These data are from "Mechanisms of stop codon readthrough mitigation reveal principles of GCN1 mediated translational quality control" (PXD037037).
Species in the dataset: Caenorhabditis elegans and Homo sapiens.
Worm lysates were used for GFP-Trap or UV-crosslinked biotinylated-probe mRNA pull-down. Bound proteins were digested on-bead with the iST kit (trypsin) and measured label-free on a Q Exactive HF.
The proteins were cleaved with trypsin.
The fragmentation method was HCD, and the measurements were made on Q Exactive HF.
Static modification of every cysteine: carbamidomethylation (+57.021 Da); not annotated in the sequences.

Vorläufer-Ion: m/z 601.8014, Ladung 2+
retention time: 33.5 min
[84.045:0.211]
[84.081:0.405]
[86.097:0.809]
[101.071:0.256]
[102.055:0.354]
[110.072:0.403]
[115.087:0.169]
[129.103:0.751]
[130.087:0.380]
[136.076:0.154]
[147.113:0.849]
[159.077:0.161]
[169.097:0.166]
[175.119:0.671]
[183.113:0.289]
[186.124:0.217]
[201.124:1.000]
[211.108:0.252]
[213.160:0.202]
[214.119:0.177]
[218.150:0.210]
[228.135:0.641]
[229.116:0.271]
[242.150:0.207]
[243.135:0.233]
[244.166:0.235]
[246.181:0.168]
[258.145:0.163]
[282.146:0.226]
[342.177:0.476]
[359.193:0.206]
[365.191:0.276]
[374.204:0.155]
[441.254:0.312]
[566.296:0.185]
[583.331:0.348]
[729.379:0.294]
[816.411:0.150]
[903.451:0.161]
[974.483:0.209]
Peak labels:
* 84.045 = imm. E-H2O
* 84.081 = imm. K-NH3
* 102.055 = a1
* 129.103 = y1-H2O
* 130.087 = y1-NH3
* 147.113 = y1
* 201.124 = a2
* 211.108 = b2-H2O
* 218.150 = y2
* 229.116 = b2
* 242.150 = internal VAA
* 258.145 = internal VAS
* 282.146 = b3-H2O
* 365.191 = y7²⁺
* 729.379 = y7
* 816.411 = y8
* 903.451 = y9
* 974.483 = y10
Assignment: EVASSPDEVAAK
Est. probability: 0.99
Modified residues: none | Cleavages seen: 6 of 11 | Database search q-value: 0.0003 | Order taken from the database: E1-V2, P6-A10